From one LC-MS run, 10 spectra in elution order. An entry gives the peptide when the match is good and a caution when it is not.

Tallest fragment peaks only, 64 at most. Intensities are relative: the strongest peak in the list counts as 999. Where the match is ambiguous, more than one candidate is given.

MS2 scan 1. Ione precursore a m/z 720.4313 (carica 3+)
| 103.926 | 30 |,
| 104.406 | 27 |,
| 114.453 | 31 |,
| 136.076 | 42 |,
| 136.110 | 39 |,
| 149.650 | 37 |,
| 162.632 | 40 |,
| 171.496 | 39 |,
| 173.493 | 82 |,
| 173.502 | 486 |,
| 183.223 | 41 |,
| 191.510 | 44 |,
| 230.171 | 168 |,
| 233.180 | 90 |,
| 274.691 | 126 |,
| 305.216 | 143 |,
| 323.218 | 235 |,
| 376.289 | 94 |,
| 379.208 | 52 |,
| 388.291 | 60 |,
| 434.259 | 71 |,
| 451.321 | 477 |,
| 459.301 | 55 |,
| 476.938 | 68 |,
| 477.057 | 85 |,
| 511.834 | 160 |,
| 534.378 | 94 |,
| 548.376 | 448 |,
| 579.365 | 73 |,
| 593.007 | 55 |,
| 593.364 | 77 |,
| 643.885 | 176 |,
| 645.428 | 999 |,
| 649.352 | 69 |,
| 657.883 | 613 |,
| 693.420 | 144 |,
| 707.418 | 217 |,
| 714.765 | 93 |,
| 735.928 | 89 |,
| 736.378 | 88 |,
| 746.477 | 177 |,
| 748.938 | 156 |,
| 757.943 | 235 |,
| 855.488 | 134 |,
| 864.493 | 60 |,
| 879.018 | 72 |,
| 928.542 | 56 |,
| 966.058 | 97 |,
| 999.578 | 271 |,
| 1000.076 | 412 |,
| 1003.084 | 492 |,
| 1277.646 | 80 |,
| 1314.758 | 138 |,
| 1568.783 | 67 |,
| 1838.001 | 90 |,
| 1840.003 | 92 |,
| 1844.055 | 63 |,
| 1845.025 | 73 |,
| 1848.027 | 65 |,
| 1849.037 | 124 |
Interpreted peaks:
136.076 → Imm-Y
274.691 → y2 2+
305.216 → whole tag
323.218 → y3 2+
376.289 → a1
451.321 → y1
511.834 → b4 2+
548.376 → y2
593.364 → b5 2+
645.428 → y3
657.883 → b6 2+
707.418 → b7 2+
714.765 → precursor-NH3 3+
746.477 → y4
748.938 → b8-H2O 2+
757.943 → b8 2+
1314.758 → b6
Candidate: [TMTpro]-VK[TMTpro]GEYEVTPPK[TMTpro], highly likely
Mods: a TMTpro tag on the N-terminus, a TMTpro tag on K2 and a TMTpro tag on K11
Theoretical neutral mass: 2158.2819 Da
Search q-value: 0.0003
From protein: AHNAK nucleoprotein (Ahnak, E9Q616)

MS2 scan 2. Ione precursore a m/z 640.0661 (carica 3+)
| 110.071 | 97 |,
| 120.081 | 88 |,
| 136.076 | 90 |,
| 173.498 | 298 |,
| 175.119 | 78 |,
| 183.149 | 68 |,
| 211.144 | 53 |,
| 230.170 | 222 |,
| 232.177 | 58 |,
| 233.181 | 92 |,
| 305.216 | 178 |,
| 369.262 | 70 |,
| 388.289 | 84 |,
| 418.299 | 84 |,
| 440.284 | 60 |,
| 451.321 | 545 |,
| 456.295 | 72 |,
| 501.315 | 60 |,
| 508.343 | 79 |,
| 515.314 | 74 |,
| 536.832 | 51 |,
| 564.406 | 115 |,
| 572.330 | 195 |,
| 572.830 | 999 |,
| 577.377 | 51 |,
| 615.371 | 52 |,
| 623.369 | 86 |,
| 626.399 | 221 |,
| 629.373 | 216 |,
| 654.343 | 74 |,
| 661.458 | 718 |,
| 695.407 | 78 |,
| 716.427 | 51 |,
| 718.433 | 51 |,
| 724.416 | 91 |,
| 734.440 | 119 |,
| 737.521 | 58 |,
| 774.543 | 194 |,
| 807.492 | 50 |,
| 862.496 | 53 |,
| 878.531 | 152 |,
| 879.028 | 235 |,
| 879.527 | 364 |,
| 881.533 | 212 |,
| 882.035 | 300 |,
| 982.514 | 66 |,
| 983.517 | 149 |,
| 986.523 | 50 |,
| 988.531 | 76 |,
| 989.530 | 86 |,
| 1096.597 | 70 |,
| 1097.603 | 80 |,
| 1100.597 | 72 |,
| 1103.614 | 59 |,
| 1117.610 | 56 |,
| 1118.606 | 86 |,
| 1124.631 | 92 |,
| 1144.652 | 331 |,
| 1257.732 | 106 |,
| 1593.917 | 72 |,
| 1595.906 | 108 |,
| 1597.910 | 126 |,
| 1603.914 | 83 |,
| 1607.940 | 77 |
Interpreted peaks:
136.076 → Imm-Y
305.216 → whole tag
369.262 → b1 2+
451.321 → y1
564.406 → y2
572.830 → b4 2+
629.373 → b5 2+
661.458 → y3
734.440 → b7 2+
737.521 → b1
774.543 → y4
1144.652 → b4
1257.732 → b5
Candidate: [TMTpro]-K[TMTpro]YDEIPLK[TMTpro], about even; [TMTpro]-K[TMTpro]YDEPILK[TMTpro], less likely
The order of two neighbouring residues is in doubt.

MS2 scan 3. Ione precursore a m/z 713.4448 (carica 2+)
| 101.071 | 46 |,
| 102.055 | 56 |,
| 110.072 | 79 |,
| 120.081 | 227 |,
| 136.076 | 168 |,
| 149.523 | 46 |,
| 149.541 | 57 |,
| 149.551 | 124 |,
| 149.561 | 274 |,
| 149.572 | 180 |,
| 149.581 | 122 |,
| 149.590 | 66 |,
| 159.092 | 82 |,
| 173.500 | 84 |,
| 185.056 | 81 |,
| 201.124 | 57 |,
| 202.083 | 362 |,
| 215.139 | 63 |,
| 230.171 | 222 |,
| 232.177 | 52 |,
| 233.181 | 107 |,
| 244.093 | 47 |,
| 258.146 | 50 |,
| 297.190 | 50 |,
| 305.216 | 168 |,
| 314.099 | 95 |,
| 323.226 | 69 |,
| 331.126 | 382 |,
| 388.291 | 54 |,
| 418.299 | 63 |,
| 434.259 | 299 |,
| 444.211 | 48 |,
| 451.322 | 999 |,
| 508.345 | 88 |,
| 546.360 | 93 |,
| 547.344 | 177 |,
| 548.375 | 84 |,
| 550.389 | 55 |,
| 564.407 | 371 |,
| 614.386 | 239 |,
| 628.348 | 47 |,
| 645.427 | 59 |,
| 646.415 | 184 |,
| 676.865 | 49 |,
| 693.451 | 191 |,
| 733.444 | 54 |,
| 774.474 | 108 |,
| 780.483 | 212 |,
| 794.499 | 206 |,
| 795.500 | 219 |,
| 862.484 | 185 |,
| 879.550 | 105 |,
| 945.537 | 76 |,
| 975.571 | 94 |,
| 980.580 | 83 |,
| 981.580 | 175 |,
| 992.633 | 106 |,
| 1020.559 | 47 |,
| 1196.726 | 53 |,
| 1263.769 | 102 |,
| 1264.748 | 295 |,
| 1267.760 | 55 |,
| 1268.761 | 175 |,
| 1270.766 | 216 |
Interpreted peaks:
102.055 → Imm-E
305.216 → whole tag
434.259 → b1
451.322 → y1
547.344 → b2
564.407 → y2
646.415 → b3
693.451 → y3
733.444 → b4
780.483 → y4
862.484 → b5
879.550 → y5
975.571 → b6
992.633 → y6
Candidate: [TMTpro]-ELVSELK[TMTpro], almost certain
Mods: a TMTpro tag on the N-terminus and a TMTpro tag on K7
Theoretical neutral mass: 1424.8736 Da
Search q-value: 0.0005
From protein: Thrombospondin-1 (Thbs1, P35441)

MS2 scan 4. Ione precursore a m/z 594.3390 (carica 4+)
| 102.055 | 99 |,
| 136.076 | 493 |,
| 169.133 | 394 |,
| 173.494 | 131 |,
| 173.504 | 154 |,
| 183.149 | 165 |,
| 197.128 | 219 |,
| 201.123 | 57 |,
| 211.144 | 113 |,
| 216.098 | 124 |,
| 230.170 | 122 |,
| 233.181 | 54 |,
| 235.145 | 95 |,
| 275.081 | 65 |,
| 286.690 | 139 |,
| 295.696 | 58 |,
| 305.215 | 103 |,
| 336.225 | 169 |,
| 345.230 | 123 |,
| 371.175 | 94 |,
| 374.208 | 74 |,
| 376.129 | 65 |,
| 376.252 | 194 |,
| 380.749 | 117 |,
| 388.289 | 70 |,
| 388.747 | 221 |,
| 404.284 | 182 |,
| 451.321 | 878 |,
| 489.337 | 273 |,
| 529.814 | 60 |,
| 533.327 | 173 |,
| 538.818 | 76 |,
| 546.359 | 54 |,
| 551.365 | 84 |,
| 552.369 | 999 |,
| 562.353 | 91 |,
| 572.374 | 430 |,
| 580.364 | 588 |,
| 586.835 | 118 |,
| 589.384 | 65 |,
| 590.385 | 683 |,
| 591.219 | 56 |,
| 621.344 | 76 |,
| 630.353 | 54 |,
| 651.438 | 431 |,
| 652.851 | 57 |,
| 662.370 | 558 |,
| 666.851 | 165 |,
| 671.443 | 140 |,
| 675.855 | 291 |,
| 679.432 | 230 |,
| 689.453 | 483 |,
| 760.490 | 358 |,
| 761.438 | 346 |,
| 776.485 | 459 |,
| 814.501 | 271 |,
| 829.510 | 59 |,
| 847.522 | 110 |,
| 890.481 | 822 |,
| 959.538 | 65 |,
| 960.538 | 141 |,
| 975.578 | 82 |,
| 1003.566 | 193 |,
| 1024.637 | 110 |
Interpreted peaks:
136.076 → Imm-Y
183.149 → PL-CO internal
201.123 → TV internal
211.144 → PL internal
216.098 → SQ internal
275.081 → NC[Carbamidomethyl] internal
305.215 → whole tag
371.175 → C[Carbamidomethyl]PL internal
374.208 → PLY internal
376.129 → TNC[Carbamidomethyl] internal
376.252 → b1
451.321 → y1
489.337 → b2
552.369 → y2
572.374 → b3-H2O
590.385 → b3
651.438 → y3
671.443 → b4-H2O
689.453 → b4
760.490 → b5
814.501 → y4
829.510 → b6-H2O
847.522 → b6
975.578 → b7
1024.637 → y6
Candidate: [TMTpro]-AITVASQTNC[Carbamidomethyl]PLYVTK[TMTpro], almost certain
Mods: a TMTpro tag on the N-terminus, carbamidomethylation on C10 and a TMTpro tag on K16
Theoretical neutral mass: 2373.3223 Da
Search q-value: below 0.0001
From protein: Dihydropyrimidinase-related protein 3 (Dpysl3, Q62188)

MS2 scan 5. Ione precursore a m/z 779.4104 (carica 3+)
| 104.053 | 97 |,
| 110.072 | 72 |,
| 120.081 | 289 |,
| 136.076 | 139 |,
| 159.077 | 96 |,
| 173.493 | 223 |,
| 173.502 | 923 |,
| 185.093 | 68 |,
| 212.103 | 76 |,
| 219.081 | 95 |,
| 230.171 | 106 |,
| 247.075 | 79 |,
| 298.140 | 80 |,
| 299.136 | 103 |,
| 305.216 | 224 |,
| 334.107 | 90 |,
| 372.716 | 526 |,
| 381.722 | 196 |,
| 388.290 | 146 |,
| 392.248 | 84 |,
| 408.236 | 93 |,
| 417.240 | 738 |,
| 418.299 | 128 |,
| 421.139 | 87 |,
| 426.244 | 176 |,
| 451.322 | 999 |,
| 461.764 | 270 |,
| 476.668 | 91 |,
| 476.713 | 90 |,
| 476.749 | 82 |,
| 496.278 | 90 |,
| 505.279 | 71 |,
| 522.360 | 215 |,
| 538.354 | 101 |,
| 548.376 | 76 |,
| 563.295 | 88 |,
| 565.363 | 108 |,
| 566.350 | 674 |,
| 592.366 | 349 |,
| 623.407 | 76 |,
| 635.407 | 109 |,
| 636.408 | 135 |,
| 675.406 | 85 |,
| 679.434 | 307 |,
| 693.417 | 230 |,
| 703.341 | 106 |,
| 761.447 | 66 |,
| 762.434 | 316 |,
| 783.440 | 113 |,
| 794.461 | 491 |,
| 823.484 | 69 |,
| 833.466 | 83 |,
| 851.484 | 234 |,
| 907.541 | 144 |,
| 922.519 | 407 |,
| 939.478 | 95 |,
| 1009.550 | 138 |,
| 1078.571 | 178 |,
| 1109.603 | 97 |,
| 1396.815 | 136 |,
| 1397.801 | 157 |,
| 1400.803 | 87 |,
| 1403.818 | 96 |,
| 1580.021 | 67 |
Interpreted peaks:
104.053 → Imm-M
159.077 → SA internal
219.081 → SM internal
247.075 → MD internal
305.216 → whole tag
334.107 → SMD internal
392.248 → b1
421.139 → SSMD internal
451.322 → y1
566.350 → y2
592.366 → b3
675.406 → b4-H2O
679.434 → y3
693.417 → b4
762.434 → b5-H2O
794.461 → y4
823.484 → a6
833.466 → b6-H2O
851.484 → b6
907.541 → y5
922.519 → b7
1009.550 → b8
1078.571 → b9-H2O
1109.603 → y7
Candidate: [TMTpro]-SSITSAASSMDSLDIDK[TMTpro], almost certain
Mods: a TMTpro tag on the N-terminus and a TMTpro tag on K17
Theoretical neutral mass: 2335.2074 Da
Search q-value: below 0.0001
From protein: Ras association (RalGDS/AF-6) and pleckstrin homology domains 1 (Raph1, F2Z3U3)

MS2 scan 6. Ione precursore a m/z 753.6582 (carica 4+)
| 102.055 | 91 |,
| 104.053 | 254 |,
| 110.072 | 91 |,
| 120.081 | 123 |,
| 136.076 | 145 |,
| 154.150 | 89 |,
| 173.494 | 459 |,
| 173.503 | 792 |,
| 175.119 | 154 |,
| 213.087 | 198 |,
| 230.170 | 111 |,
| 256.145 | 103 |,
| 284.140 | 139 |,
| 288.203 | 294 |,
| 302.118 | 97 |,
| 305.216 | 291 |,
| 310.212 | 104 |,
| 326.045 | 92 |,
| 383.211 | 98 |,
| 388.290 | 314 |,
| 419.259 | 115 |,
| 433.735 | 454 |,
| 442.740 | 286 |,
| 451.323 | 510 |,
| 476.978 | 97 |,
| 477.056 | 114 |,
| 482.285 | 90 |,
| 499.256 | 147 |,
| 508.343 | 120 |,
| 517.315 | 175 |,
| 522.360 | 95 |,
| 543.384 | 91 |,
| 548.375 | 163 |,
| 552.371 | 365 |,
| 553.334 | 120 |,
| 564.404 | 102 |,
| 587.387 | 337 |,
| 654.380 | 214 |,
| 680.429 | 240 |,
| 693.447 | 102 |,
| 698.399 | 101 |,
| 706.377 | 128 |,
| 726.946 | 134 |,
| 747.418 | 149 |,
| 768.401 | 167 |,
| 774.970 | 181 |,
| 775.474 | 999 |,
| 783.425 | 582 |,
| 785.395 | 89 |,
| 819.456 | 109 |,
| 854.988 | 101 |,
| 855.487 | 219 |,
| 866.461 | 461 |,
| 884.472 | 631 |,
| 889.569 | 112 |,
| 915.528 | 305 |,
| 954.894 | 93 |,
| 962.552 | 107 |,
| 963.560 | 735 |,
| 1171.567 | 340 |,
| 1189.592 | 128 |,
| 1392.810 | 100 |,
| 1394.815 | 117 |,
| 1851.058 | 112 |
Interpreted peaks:
102.055 → Imm-E
104.053 → Imm-M
120.081 → Imm-F
256.145 → PW-CO internal
284.140 → PW internal
305.216 → whole tag
451.323 → y1
482.285 → y5 2+
517.315 → y8 3+
552.371 → y2
553.334 → b2
587.387 → PGK[TMTpro] internal
654.380 → b3
680.429 → y3
726.946 → y7 2+
747.418 → C[Carbamidomethyl]PGK[TMTpro] internal
775.474 → y8 2+
783.425 → b4
855.487 → y9 2+
866.461 → b5-H2O
884.472 → b5
963.560 → y5
1171.567 → b8-H2O
Candidate: [TMTpro]-TFTETMSSLC[Carbamidomethyl]PGK[TMTpro]PWQTK[TMTpro], almost certain
Mods: a TMTpro tag on the N-terminus, carbamidomethylation on C10, a TMTpro tag on K13 and a TMTpro tag on K18
Theoretical neutral mass: 3010.6078 Da
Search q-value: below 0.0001
From protein: MYG1 exonuclease (Myg1, Q9JK81)

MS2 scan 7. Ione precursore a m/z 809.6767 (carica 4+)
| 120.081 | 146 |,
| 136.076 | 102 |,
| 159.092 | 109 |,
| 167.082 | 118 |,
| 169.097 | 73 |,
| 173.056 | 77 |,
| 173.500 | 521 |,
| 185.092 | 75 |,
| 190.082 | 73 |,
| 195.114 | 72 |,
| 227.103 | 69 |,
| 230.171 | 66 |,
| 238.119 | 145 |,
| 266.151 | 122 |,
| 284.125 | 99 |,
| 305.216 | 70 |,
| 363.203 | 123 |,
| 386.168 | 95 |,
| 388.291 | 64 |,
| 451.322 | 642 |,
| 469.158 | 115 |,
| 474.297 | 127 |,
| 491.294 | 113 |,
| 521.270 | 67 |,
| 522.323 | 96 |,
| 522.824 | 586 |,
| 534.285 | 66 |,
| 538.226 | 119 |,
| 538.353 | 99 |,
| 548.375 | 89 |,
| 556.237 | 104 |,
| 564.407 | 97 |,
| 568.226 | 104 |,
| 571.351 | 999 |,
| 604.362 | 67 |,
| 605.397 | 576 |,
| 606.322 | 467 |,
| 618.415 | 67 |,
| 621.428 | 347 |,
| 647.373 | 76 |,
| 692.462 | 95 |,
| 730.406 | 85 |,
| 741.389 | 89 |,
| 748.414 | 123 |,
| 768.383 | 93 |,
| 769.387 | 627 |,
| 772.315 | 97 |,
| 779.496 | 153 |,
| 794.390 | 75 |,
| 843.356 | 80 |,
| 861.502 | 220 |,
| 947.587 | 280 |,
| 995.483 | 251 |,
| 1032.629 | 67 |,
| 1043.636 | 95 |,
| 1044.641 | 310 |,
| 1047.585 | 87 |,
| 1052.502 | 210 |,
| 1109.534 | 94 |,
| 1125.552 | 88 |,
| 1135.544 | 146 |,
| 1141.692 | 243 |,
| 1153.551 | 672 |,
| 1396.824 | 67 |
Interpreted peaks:
136.076 → Imm-Y
159.092 → Imm-W
167.082 → PS-H2O internal
169.097 → AP internal
185.092 → PS internal
195.114 → PP internal
227.103 → PE internal
266.151 → APP internal
284.125 → PEG internal
305.216 → whole tag
363.203 → APPP internal
386.168 → PSGGS internal
451.322 → y1
474.297 → y7 2+
491.294 → b1
521.270 → PPPASA internal
522.824 → y8 2+
564.407 → y2
571.351 → y9 2+
606.322 → b2
621.428 → y3
692.462 → y4
741.389 → a3
769.387 → b3
779.496 → y5
947.587 → y7
995.483 → b5
1044.641 → y8
1052.502 → b6
1125.552 → a7
1135.544 → b7-H2O
1141.692 → y9
1153.551 → b7
1396.824 → y12
Candidate: [TMTpro]-WDYPEGTPSGGSSTLPSAPPPASAGLK[TMTpro], almost certain
Mods: a TMTpro tag on the N-terminus and a TMTpro tag on K27
Theoretical neutral mass: 3234.6694 Da
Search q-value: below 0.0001
From protein: Negative regulator of P-body association (Nbdy, A0A0N4SUI7)

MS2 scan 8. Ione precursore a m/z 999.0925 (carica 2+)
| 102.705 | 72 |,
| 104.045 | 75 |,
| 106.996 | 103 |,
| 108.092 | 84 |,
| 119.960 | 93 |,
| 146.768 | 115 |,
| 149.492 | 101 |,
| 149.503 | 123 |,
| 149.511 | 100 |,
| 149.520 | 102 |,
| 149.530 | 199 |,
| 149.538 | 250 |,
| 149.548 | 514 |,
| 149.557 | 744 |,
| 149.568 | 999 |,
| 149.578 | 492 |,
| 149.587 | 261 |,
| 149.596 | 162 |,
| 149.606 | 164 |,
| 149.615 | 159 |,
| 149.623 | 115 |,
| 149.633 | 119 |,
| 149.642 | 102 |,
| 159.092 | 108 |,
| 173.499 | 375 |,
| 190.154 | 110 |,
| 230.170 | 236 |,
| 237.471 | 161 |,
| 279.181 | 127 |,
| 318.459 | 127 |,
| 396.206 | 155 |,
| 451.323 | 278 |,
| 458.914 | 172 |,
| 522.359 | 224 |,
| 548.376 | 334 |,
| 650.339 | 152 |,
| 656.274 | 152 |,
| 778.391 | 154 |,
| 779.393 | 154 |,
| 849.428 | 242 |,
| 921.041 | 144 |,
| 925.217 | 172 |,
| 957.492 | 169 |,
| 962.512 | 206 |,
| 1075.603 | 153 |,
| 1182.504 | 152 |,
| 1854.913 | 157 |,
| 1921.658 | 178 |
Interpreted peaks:
451.323 → y1
522.359 → y2
650.339 → b3
778.391 → b4
779.393 → b4 13C
849.428 → b5
962.512 → b6
1075.603 → b7
Candidate: [TMTpro]-TDEQALLSSILAK[TMTpro], highly likely
Mods: a TMTpro tag on the N-terminus and a TMTpro tag on K13
Theoretical neutral mass: 1996.1702 Da
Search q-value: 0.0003
From protein: Ragulator complex protein LAMTOR1 (Lamtor1, Q9CQ22)

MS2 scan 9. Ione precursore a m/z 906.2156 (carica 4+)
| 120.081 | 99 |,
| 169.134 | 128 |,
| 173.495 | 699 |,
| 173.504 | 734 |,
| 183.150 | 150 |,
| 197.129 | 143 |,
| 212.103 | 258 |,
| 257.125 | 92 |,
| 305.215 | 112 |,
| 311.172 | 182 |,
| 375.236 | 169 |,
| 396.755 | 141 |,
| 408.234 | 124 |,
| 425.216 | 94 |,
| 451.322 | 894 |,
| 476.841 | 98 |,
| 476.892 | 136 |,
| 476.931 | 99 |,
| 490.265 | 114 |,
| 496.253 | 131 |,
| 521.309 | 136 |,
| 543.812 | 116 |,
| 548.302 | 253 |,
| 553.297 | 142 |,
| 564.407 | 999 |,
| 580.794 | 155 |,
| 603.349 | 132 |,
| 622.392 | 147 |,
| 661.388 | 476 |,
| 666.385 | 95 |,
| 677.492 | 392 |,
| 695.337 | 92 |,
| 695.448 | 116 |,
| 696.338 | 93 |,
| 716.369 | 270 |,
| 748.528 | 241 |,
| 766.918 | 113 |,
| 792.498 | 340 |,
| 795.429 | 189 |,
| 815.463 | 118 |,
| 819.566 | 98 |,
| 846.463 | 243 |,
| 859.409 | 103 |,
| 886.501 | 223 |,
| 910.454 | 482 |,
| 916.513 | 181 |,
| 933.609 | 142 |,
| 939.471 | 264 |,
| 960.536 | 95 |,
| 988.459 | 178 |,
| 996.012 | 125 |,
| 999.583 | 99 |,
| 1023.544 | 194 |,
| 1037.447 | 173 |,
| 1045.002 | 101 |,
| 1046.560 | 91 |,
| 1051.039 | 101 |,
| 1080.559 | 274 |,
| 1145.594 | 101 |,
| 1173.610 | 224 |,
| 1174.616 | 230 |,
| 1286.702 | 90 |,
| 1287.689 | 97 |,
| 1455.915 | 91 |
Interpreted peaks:
257.125 → NAA internal
305.215 → whole tag
311.172 → PNV internal
425.216 → PNVN internal
451.322 → y1
496.253 → PNVNA internal
521.309 → PLPNV internal
553.297 → b2
564.407 → y2
622.392 → y9 2+
666.385 → b3
677.492 → y3
748.528 → y4
795.429 → b4
819.566 → y5
910.454 → b5
933.609 → y6
1023.544 → b6
1080.559 → b7
Candidate: [TMTpro]-TM[Oxidation]LEDLGMDDEGDDDPVPLPNVNAAILK[TMTpro], about even; [TMTpro]-TM[Oxidation]LEDLGMDNEGDDDPVPLPNVNAAILK[TMTpro] selected as M+1, less likely
The evidence is split between these peptides.

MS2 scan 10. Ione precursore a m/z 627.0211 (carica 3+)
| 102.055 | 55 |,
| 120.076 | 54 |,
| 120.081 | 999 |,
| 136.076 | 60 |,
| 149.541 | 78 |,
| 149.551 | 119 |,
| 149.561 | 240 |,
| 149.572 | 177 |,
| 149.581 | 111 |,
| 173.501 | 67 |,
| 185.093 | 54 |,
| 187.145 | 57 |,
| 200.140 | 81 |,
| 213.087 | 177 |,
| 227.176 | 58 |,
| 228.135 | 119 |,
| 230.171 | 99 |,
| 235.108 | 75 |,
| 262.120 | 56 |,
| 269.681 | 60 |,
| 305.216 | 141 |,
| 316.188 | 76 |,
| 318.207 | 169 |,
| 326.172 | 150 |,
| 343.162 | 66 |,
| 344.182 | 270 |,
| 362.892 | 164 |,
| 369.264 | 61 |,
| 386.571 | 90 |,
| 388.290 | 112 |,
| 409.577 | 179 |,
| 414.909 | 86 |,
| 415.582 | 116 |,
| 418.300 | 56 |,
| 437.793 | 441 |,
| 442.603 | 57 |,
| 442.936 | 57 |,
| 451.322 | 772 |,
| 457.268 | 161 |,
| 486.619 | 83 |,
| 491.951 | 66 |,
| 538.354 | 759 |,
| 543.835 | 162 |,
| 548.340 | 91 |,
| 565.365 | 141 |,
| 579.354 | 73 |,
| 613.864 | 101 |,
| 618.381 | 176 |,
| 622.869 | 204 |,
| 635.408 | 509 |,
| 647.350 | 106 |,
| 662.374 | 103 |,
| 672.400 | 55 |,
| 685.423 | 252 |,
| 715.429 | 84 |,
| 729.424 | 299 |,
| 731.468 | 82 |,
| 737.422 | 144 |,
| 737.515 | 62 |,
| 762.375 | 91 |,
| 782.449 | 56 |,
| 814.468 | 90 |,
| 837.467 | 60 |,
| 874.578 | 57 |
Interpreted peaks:
102.055 → a1
120.081 → Imm-F
185.093 → PS internal
200.140 → LN-CO internal
213.087 → b2-H2O
227.176 → IL internal
228.135 → LN internal
269.681 → y2 2+
305.216 → whole tag
316.188 → a3
318.207 → y3 2+
326.172 → b3-H2O
343.162 → NLD internal
344.182 → b3
451.322 → y1
457.268 → b4
538.354 → y2
618.381 → y3-NH3
635.408 → y3
Candidate: [Acetyl]-STILLNLDFGQPSK[TMTpro], highly likely
Mods: acetylation on the N-terminus and a TMTpro tag on K14
Theoretical neutral mass: 1878.0423 Da
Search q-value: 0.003
From protein: Interferon-stimulated 20 kDa exonuclease-like 2 (Isg20l2, Q3U1G5)

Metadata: Organism(s): Mus musculus. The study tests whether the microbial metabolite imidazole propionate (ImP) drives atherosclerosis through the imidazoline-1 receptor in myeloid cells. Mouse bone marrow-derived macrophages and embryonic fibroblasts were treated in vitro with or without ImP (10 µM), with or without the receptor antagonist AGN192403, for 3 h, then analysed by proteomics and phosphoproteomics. Digestion of the proteins employed trypsin. Instrument = Orbitrap Fusion; fragmentation = HCD.